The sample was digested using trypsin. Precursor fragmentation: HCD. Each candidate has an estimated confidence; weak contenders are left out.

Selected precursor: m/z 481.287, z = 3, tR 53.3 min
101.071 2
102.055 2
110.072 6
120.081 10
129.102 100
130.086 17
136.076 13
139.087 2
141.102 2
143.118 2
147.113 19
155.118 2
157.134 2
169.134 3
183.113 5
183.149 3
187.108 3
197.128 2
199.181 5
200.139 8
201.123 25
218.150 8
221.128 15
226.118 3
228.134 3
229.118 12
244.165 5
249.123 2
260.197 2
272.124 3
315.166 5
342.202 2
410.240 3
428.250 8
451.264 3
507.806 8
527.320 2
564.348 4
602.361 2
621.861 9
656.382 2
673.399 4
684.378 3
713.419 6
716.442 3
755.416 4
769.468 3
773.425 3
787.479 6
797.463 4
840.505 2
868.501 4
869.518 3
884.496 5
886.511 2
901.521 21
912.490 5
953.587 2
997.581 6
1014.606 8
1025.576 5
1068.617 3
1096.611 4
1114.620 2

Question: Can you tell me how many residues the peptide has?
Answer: Number of residues: 14.

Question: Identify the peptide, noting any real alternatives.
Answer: AKDIINAARASLAK (prob. 0.99)

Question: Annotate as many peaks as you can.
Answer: 129.102 y1-H2O; 130.086 y1-NH3; 147.113 y1; 183.113 b2-NH3; 200.139 b2; 201.123 y2-NH3; 218.150 y2; 228.134 int IN; 229.118 int DI; 315.166 b3; 342.202 int DII; 410.240 b4-H2O; 428.250 b4; 451.264 y9++; 507.806 y10++; 564.348 y11++; 621.861 y12++; 716.442 y7; 769.468 y8-H2O; 787.479 y8; 884.496 y9-NH3; 901.521 y9; 997.581 y10-NH3; 1014.606 y10

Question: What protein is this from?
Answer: Selenocysteine lyase (Scly, Q9JLI6), residues 59 to 72.

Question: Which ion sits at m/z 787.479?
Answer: m/z 787.479 is identified as y8, representing the last 8 residues (AARASLAK), charge 1+.